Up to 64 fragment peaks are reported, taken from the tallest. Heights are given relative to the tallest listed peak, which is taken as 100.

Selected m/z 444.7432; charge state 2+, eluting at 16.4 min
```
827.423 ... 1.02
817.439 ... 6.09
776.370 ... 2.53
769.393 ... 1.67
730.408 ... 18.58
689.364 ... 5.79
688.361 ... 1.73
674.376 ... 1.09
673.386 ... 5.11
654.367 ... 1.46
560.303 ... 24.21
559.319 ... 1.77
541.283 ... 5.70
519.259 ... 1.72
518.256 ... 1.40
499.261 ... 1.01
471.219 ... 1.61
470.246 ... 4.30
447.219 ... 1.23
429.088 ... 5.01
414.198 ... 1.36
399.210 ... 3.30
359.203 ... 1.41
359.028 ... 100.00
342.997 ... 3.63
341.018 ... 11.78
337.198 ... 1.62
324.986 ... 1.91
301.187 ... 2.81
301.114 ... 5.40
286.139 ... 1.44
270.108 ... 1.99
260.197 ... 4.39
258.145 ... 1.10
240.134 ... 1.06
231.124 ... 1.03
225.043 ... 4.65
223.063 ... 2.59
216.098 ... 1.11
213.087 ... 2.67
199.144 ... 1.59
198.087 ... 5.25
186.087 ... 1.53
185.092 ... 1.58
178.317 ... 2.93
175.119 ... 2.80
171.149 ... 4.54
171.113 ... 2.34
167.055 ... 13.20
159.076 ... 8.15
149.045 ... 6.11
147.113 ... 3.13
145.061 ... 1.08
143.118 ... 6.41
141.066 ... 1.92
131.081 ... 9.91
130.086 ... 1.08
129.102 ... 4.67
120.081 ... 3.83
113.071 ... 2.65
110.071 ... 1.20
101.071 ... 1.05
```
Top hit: ASGIDGQLK (50%); alternatively ASGLDGQLK (50%)
Measured neutral mass: 887.472 Da
Fragment assignments (top candidate):
- imm. Q, 101.071
- y1-H2O, 129.102
- y1-NH3, 130.086
- a2, 131.081
- b2-H2O, 141.066
- y1, 147.113
- b2, 159.076
- b3-H2O, 198.087
- b3, 216.098
- int(SGI-H2O), 240.134
- int(SGI), 258.145
- y2, 260.197
- int(GID), 286.139
- int(DGQ), 301.114
- y6²⁺, 337.198
- int(IDGQ), 414.198
- y5, 560.303
- y6, 673.386
- y7, 730.408
- y8, 817.439
Apparently also in the isolation window: KHAGEFNAGPDIAASHR/4 at m/z 445.22, with y1 175.119, y3 399.210, y4 470.246, y5 541.283, y6 654.367, y7 769.393

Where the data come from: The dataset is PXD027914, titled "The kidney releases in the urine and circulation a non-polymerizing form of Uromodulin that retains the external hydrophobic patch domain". Sample details: organism: Homo sapiens; method: Orbitrap Fusion Lumos, trypsin digest, EThcD. Proteins were digested with trypsin. Precursor fragmentation: HCD.